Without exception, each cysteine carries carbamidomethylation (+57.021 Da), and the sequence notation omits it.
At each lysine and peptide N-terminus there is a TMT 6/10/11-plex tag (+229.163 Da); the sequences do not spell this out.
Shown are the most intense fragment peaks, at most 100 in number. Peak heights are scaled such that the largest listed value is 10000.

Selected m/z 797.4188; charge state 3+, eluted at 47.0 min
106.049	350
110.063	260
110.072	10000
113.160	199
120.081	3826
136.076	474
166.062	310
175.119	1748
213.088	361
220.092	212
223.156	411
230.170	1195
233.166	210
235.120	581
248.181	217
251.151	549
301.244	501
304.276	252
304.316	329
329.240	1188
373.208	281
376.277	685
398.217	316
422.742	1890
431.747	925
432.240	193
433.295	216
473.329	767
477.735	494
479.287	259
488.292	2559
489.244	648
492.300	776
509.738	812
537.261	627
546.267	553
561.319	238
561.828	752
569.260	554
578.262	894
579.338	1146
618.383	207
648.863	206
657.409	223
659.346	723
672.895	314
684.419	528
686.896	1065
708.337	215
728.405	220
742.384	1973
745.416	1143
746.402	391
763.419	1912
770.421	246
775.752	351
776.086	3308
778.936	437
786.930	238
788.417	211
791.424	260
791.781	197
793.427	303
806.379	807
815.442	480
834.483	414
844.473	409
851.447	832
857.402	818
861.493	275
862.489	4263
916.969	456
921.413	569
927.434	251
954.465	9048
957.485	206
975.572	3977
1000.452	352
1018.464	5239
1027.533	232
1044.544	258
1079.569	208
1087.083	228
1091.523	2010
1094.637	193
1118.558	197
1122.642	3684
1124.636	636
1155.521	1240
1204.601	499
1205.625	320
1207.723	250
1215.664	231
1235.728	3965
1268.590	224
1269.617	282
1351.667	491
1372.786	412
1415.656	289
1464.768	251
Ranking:
#1 VYSPSVLFLHPDM(ox)GIGGAER - almost certain
Modified residues: oxidation on M13
Mass error: +1.8 ppm
Intensity explained: 77%
Backbone bonds with an ion: 14 of 19
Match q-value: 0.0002
Source protein: Alpha-1,3/1,6-mannosyltransferase ALG2 (Alg2, A6KJG8)
Location: 12-31
Protein's organism: Rattus norvegicus
Measured neutral mass: 2389.235 Da
Residues whose order the peaks leave open: P4-S5, G14-I15, G16-E19
Fragment matches: 110.072 (Imm-H); 954.465 (y10-CH4SO); 1018.464 (y10); 862.489 (b6); 975.572 (b7); 1235.728 (b9); 120.081 (Imm-F); 1122.642 (b8); 776.086 (precursor-CH4SO³⁺); 1091.523 (y11-CH4SO); 742.384 (y8-CH4SO); 763.419 (b5); 175.119 (y1); 1155.521 (y11); 230.170 (tag ion); 329.240 (b1); 579.338 (b3); 745.416 (b5-H2O); 686.896 (b10²⁺); 578.262 (y11²⁺); 509.738 (y10²⁺); 806.379 (y8); 492.300 (b2); 659.346 (y7); 489.244 (y5); 235.120 (int(HP)); 921.413 (y9); 569.260 (y11-H2O²⁺); 546.267 (y11-CH4SO²⁺); 251.151 (int(LH)); 301.244 (a1); 1204.601 (y12-CH4SO); 477.735 (y10-CH4SO²⁺); 136.076 (Imm-Y); 1372.786 (b10); 223.156 (int(LH-CO)); 844.473 (b6-H2O); 213.088 (int(PD)); 1000.452 (y10-H2O); 398.217 (int(FLH)); 1415.656 (y13); 791.424 (precursor-H2O³⁺); 1464.768 (y14-CH4SO); 1207.723 (a9); 561.319 (b3-H2O); 1268.590 (y12); 708.337 (y13²⁺)

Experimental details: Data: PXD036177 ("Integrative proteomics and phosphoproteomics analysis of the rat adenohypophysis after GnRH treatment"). The biological material was derived from Rattus norvegicus. The sample: material: adenohypophysis; multiplexed conditions: negative control and GnRH (gonadorelin) treated. The digestion used trypsin. Instrument and fragmentation method: Q Exactive HF, HCD.